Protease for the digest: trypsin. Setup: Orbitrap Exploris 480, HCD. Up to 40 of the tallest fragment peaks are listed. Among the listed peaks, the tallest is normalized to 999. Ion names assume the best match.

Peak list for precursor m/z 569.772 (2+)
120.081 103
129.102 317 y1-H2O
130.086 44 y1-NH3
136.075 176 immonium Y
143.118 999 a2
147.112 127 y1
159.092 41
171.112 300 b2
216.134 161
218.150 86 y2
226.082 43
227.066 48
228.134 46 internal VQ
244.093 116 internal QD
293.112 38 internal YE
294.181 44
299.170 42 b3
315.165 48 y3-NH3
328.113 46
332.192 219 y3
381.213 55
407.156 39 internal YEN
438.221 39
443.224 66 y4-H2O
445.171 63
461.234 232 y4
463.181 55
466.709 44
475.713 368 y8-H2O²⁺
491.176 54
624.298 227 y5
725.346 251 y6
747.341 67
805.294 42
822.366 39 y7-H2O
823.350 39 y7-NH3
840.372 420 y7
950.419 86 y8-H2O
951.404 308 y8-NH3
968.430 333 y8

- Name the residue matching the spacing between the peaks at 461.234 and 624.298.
  That is a gap of 163.064, so it matches tyrosine (Y) (residue mass 163.063).

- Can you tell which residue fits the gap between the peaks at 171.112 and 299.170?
  Observed 128.058, residue mass 128.059, matched to glutamine (Q).

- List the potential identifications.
    AVQDTYENAK 99%

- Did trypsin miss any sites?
  No, none.

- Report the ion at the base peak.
  Peak at m/z 143.118, assigned a2: the first 2 residues (AV), charge 1+, minus CO.

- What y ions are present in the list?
  y1, y2, y3, y4, y5, y6, y7 and y8.